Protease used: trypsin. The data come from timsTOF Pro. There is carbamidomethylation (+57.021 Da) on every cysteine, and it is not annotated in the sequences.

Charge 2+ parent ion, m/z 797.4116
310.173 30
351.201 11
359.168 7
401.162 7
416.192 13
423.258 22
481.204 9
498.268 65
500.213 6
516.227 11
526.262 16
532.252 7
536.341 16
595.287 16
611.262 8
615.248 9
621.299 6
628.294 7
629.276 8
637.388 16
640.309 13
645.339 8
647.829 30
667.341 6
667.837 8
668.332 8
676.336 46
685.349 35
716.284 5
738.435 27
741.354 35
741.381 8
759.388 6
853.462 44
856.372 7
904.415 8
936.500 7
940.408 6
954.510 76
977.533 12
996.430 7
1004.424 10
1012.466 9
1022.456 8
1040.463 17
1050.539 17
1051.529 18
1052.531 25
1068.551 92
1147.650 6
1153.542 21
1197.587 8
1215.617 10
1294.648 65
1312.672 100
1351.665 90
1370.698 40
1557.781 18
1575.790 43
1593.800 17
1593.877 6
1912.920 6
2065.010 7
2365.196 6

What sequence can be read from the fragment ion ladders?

With a charge of 2+, the precursor at m/z 797.4116 amounts to 1592.809 Da as a neutral molecule.

y series, reading in from the C-terminus, initial value water plus a proton (19.018):
y2 310.173: +291.155 = maybe K + Y; order not shown
y3 423.258: +113.085 = L/I
y4 536.341: +113.083 = L/I
y5 637.388: +101.047 = T
y6 738.435: +101.047 = T
y7 853.462: +115.027 = D
y8 954.510: +101.048 = T
y9 1068.551: +114.041 = N
y10 1215.617: +147.066 = F
y11 1312.672: +97.055 = P
Delta mass, final y ion to intact peptide (MH+): 281.14 = a gap of unknown composition

The b series is read from the N-terminus and starts from a proton (1.007):
b? 526.262: +525.255 = a gap of unknown composition
b? 640.309: +114.047 = N
b? 741.354: +101.045 = T
b? 856.372: +115.018 = D

Combined: [281.14 Da]PFNTDTTLL[291.155 Da]. These steps give only the mass of each gap. Each L may be isoleucine.

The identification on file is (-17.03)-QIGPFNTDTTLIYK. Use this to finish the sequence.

Gap 281.14 -> (-17.03)-QIG (281.138)
Gap 291.155 -> YK (291.158)
Its calculated mass is 1592.809 Da, and the precursor gives 1592.809.

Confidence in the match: 0.99
Peaks accounted for: 1312.672 -> y11; 1068.551 -> y9; 954.510 -> y8; 498.268 -> a5; 1294.648 -> y11-H2O; 853.462 -> y7; 685.349 -> y12 2+; 741.354 -> b7; 647.829 -> y11-H2O 2+; 310.173 -> y2; 738.435 -> y6; 423.258 -> y3; 1153.542 -> b11-H2O; 1051.529 -> y9-NH3; 1040.463 -> b10-H2O; 1593.800 -> parent; 1050.539 -> y9-H2O; 637.388 -> y5; 526.262 -> b5; 536.341 -> y4; 416.192 -> internal GPFN; 640.309 -> b6; 1215.617 -> y10; 936.500 -> y8-H2O; 856.372 -> b8; 359.168 -> internal PFN; 940.408 -> b9-NH3